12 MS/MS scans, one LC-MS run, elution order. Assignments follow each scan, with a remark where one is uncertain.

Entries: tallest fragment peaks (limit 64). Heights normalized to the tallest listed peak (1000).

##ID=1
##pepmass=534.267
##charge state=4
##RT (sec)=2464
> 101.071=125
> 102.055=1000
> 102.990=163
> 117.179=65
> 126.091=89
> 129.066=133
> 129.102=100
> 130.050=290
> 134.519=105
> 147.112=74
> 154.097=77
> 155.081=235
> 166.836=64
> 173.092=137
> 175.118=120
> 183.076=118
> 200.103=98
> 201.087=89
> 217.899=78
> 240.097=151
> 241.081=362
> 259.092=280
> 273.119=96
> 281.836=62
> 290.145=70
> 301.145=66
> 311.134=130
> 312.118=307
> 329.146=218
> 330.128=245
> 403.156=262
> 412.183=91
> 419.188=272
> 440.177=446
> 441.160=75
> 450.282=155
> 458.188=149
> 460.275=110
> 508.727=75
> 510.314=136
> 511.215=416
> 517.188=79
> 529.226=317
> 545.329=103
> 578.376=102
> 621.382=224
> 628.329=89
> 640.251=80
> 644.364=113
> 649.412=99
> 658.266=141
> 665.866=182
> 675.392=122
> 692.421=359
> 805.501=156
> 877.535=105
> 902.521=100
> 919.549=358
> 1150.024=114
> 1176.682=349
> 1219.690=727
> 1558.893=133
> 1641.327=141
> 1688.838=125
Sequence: QAEEAEEQSNVNLAK(carb)FRK [fairly high, 90%]
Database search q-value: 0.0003
Precursor neutral mass: 2133.039 Da
Identified fragments:
  102.06 immonium E
  1219.69 y10
  440.18 b4-H2O
  511.22 b5-H2O
  241.08 internal EE-H2O
  692.42 y5
  919.55 y7
  529.23 b5
  312.12 b3-NH3
  259.09 internal EE
  330.13 internal AEE
  621.38 y4
  329.15 b3
  665.87 y11-NH3 2+
  805.50 y6
  450.28 y3
  458.19 b4
  658.27 b6
  173.09 internal AE-CO
  311.13 b3-H2O
  101.07 a1
  675.39 y5-NH3
  183.08 b2-NH3
  460.28 y7 2+
  129.10 y1-H2O
  902.52 y7-NH3
  200.10 b2
  201.09 internal AE
  640.25 b6-H2O
  441.16 b4-NH3
  147.11 y1

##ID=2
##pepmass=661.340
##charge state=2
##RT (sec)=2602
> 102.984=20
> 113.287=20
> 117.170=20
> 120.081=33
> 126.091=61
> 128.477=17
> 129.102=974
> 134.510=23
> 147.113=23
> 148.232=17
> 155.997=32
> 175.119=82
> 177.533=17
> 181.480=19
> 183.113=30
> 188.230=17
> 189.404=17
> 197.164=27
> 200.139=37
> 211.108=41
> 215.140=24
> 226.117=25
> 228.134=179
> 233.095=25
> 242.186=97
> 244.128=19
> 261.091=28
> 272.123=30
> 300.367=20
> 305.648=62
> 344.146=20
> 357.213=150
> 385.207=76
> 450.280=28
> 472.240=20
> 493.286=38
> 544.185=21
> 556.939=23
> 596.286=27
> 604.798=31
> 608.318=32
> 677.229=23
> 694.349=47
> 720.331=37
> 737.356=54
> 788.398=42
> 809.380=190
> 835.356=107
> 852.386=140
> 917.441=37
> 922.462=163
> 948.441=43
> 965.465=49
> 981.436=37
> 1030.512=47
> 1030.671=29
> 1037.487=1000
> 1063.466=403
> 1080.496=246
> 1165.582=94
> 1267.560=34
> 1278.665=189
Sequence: LKDIDEDFK(carb)R [fairly high, 85%]
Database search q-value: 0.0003
Organism: Mus musculus
Precursor neutral mass: 1320.665 Da
Identified fragments:
  1063.47 y8-NH3
  1080.50 y8
  357.21 b3
  852.39 y6
  835.36 y6-NH3
  242.19 b2
  175.12 y1
  737.36 y5
  965.47 y7
  948.44 y7-NH3
  493.29 y3
  720.33 y5-NH3
  120.08 immonium F
  608.32 y4
  604.80 y9 2+
  596.29 y9-NH3 2+
  472.24 internal KDID
  344.15 internal DID

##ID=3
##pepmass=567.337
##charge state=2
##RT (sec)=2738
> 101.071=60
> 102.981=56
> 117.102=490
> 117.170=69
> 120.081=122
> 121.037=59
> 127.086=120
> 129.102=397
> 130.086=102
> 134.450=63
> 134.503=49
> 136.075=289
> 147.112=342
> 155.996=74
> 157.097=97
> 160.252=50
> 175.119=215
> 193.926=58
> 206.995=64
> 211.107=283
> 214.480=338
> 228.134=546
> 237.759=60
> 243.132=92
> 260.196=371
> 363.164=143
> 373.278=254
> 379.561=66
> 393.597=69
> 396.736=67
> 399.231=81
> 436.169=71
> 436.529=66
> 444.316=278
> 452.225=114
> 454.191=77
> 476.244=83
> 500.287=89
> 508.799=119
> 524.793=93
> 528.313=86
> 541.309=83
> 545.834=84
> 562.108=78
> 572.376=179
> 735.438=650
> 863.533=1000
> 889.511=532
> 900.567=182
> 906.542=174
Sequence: VQK(ac)YQALLK selected as M+1 [high, 99%]
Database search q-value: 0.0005
Organism: Mus musculus
Precursor neutral mass: 1132.659 Da (M+1 peak)
Identified fragments:
  735.44 y6
  228.13 b2
  129.10 y1-H2O
  260.20 y2
  147.11 y1
  136.08 immonium Y
  211.11 b2-NH3
  444.32 y4
  373.28 y3
  572.38 y5
  363.16 internal YQA
  130.09 y1-NH3
  101.07 immonium Q

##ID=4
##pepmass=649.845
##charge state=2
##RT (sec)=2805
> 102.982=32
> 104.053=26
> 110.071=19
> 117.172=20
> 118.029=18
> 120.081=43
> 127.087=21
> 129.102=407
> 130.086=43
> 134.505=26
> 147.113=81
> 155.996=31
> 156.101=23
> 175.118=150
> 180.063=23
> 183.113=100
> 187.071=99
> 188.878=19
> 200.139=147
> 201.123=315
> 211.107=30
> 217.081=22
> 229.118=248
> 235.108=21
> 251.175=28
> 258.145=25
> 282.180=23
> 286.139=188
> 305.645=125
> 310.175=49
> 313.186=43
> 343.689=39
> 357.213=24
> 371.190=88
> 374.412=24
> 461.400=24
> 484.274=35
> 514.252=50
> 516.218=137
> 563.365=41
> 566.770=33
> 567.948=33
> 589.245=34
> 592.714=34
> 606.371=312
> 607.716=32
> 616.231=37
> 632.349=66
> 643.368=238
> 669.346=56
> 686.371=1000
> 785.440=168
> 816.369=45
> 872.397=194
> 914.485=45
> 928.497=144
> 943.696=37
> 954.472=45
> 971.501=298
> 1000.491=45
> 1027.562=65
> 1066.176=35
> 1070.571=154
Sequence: EVVGEVPGK(carb)WR [fairly high, 90%]
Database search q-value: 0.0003
Organism: Mus musculus
Precursor neutral mass: 1297.675 Da
Identified fragments:
  686.37 y5
  201.12 a2
  971.50 y8
  229.12 b2
  286.14 internal VGE
  785.44 y6
  1070.57 y9
  175.12 y1
  187.07 internal GE
  669.35 y5-NH3
  514.25 b5
  310.18 b3-H2O
  954.47 y8-NH3
  914.49 y7
  343.69 y5 2+
  211.11 b2-H2O

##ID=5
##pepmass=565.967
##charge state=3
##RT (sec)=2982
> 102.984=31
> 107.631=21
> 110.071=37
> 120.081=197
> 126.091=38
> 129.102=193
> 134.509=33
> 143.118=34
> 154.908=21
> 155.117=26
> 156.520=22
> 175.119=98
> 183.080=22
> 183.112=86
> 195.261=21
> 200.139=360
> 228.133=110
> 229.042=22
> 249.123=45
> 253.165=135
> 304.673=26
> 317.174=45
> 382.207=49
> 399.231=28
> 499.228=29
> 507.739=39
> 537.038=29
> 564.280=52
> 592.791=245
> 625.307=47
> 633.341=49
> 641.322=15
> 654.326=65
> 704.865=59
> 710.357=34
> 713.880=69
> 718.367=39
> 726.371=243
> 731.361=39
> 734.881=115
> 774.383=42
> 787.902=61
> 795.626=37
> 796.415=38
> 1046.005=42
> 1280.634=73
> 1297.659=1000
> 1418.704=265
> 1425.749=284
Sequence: NLK(ac)LGIHEDSTNRR selected as M+1 [high, 98%]
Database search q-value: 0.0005
Organism: Mus musculus
Precursor neutral mass: 1694.879 Da (M+1 peak)
Identified fragments:
  1297.66 y11
  200.14 a2
  592.79 y10 2+
  228.13 b2
  175.12 y1
  1280.63 y11-NH3
  564.28 y9 2+
  633.34 y5
  317.17 y5 2+
  507.74 y8 2+
  126.09 immonium K(ac)-NH3
  110.07 immonium H
  143.12 immonium K(ac)
  499.23 y8-NH3 2+

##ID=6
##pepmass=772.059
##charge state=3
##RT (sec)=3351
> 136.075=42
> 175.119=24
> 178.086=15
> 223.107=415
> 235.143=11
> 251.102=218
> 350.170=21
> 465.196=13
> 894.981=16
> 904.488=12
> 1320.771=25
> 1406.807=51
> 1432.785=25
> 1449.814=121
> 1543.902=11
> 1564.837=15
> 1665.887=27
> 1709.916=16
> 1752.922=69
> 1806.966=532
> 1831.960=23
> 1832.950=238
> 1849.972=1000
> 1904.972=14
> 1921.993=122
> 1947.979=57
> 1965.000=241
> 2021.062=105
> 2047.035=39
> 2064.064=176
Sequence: SYVDPSTDERLSYTQLLK(carb)R [very low, 30%]
Precursor neutral mass: 2313.155 Da
Identified fragments:
  1849.97 y15
  223.11 a2
  1965.00 y16
  1832.95 y15-NH3
  251.10 b2
  2064.06 y17
  1449.81 y11
  1752.92 y14
  1947.98 y16-NH3
  136.08 immonium Y
  2047.04 y17-NH3
  1665.89 y13
  1320.77 y10
  1432.79 y11-NH3
  175.12 y1
  1831.96 y15-H2O
  350.17 b3
  1564.84 y12
  465.20 b4

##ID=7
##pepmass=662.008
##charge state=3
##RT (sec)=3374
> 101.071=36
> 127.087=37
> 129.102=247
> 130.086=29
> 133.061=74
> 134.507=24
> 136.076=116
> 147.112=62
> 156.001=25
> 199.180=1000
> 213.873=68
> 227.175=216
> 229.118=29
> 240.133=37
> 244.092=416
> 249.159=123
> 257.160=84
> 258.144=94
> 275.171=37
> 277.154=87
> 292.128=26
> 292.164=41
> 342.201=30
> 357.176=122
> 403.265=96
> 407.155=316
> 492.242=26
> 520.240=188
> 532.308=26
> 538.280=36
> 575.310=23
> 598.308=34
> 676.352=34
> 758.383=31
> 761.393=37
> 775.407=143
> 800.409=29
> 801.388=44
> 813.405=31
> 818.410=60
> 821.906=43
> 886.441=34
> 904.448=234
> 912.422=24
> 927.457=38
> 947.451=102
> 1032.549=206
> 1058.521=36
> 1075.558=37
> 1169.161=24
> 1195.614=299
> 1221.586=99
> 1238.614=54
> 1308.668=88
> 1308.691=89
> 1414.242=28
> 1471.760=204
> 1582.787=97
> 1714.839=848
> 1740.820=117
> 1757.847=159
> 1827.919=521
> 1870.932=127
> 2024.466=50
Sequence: ILDQYLYK(carb)EGWEKQK [fairly high, 85%]
Organism: Mus musculus
Precursor neutral mass: 1983.002 Da
Identified fragments:
  199.18 a2
  407.16 internal DQY
  129.10 y1-H2O
  904.45 y7
  227.18 b2
  520.24 internal LDQY
  1757.85 y13
  775.41 y6
  1870.93 y14
  357.18 internal LDQ
  1740.82 y13-NH3
  136.08 immonium Y
  1221.59 y9-NH3
  403.27 y3
  258.14 y2-NH3
  257.16 y2-H2O
  147.11 y1
  1238.61 y9
  821.91 y12 2+
  927.46 y14-NH3 2+
  275.17 y2
  1075.56 y8
  538.28 y8 2+
  101.07 immonium Q
  1058.52 y8-NH3
  676.35 y10 2+
  886.44 y7-H2O
  758.38 y6-NH3
  813.41 y12-NH3 2+
  342.20 b3
  130.09 y1-NH3
  532.31 y4

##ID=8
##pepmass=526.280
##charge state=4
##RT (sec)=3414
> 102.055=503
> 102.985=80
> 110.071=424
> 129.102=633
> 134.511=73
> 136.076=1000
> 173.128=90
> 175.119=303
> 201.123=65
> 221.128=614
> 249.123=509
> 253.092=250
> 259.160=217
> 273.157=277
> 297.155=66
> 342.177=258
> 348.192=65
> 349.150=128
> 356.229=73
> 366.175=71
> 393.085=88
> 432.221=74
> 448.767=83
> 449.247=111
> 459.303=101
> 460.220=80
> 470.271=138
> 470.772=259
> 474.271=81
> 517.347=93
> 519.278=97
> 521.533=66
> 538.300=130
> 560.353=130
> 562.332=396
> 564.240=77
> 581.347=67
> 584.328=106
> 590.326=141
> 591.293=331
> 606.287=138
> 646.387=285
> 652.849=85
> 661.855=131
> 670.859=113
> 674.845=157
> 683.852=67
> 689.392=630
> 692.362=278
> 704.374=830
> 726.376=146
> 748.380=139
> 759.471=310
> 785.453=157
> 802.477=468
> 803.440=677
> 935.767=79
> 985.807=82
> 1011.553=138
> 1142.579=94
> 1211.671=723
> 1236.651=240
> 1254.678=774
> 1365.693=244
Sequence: IK(ac)NAYEESLDHLETLKR selected as M+1 [high, 98%]
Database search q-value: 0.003
Organism: Mus musculus
Precursor neutral mass: 2101.091 Da (M+1 peak)
Identified fragments:
  136.08 immonium Y
  1211.67 y10
  102.06 immonium E
  110.07 immonium H
  759.47 y6
  175.12 y1
  646.39 y5
  726.38 y12-H2O 2+
  1011.55 y8
  661.86 y11-H2O 2+
  349.15 internal NAY
  670.86 y11 2+
  517.35 y4
  448.77 y7 2+
  366.18 internal LDH

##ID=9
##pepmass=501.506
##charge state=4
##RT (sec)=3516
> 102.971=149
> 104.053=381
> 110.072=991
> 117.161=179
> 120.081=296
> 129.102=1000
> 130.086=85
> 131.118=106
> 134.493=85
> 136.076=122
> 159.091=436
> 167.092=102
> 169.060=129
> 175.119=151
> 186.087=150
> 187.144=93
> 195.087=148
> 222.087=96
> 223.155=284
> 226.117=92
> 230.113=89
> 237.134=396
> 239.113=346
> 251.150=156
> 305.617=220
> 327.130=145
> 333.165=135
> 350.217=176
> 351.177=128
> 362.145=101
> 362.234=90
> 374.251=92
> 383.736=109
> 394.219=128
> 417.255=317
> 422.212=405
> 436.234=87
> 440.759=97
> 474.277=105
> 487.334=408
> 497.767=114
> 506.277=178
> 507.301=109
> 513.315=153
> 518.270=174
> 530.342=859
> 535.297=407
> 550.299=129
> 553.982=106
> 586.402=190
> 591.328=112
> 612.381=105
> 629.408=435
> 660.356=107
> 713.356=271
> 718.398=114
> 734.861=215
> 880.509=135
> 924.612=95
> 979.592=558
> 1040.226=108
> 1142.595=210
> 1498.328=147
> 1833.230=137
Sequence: ANVHIPNDMMNHVLAK(carb)R [fairly high, 85%]
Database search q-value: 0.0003
Organism: Mus musculus
Precursor neutral mass: 2001.995 Da
Identified fragments:
  110.07 immonium H
  530.34 y4
  629.41 y5
  535.30 b5
  422.21 b4
  237.13 internal VH
  104.05 immonium M
  417.26 y3
  223.16 internal HI-CO
  734.86 y12 2+
  1142.60 y9
  506.28 y8 2+
  350.22 internal VHI
  518.27 b5-NH3
  251.15 internal HI
  513.32 y4-NH3
  175.12 y1
  186.09 b2
  327.13 internal PND
  880.51 y7
  169.06 b2-NH3
  351.18 internal NVH
  394.22 a4
  497.77 y8-NH3 2+
  383.74 y6 2+
  507.30 a5
  612.38 y5-NH3
  440.76 y7 2+

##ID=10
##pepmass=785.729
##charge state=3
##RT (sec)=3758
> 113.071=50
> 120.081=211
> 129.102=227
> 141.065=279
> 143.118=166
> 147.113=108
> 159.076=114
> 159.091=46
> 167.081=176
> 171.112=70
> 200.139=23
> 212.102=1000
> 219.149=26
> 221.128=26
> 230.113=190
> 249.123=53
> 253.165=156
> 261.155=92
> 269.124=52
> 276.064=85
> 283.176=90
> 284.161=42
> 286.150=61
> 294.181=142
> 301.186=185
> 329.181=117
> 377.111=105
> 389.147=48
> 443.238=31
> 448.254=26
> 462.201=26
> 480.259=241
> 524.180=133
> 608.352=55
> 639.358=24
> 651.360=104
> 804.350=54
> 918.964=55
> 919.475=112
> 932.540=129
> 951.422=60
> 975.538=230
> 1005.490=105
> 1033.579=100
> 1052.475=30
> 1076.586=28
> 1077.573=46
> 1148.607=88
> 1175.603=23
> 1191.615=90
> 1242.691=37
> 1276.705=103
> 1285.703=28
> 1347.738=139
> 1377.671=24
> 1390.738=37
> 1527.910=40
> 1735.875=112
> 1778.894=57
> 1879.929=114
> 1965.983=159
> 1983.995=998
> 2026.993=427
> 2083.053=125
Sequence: unassigned
Precursor neutral mass: 2354.165 Da

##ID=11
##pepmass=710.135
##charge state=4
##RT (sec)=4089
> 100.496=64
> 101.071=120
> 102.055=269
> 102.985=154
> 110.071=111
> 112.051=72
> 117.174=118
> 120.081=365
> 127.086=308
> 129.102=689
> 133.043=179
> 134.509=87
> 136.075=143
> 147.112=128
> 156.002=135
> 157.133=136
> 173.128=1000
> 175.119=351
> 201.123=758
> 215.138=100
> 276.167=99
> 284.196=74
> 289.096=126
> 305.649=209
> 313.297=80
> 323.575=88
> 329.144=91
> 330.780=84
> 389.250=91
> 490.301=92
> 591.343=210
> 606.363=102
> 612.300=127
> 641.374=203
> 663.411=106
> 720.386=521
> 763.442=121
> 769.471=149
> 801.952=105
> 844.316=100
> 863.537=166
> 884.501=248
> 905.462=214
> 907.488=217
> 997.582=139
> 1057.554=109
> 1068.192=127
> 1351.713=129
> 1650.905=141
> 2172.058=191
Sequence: SLVTLDGGK(ac)LIHVQKWNGQETTLTR selected as M+1 [low, 40%]; else SLVTLDGGK(ac)LIHVQKWN(deam)GQETTLTR [very low, 25%]; else SLVTLDGGKLIHVQK(ac)WNGQETTLTR selected as M+1 [very low, 20%]
Organism: Mus musculus
Precursor neutral mass: 2836.511 Da (M+1 peak)
Identified fragments (first sequence):
  173.13 a2
  201.12 b2
  720.39 y6
  175.12 y1
  102.06 immonium E
  905.46 y8
  591.34 y5
  101.07 immonium Q
  110.07 immonium H
  276.17 y2
  490.30 y4
  389.25 y3

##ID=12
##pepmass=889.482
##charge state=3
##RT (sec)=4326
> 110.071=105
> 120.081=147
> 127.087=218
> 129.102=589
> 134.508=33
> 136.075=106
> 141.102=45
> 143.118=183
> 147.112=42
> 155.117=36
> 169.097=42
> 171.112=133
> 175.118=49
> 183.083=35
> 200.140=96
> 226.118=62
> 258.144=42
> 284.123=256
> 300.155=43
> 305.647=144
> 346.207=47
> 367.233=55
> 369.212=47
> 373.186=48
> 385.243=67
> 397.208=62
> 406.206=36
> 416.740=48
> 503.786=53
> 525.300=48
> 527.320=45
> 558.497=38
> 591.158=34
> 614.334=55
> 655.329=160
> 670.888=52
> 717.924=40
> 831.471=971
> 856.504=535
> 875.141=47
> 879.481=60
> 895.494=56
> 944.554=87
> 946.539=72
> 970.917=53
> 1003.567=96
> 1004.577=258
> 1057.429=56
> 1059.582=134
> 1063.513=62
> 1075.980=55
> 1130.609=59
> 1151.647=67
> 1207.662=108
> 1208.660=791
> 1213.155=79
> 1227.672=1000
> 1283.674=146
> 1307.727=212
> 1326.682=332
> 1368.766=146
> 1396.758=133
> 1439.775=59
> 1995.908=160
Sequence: not identified
Precursor neutral mass: 2665.424 Da

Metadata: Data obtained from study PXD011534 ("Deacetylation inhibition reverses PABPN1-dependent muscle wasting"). The biological source of the sample is Mus musculus. The study asks how reduced PABPN1 levels cause muscle wasting by comparing proteome and acetylome of mouse muscles expressing shRNA against PABPN1 with control muscles. Acetylated peptides were enriched with anti-acetyl-lysine beads and analysed alongside total proteomes. Recorded for this sample: genotype: PABPN1 knockdown (shRNA); extract: acetyl-lysine peptide enrichment. Protein cleavage by trypsin. Spectra from Q Exactive.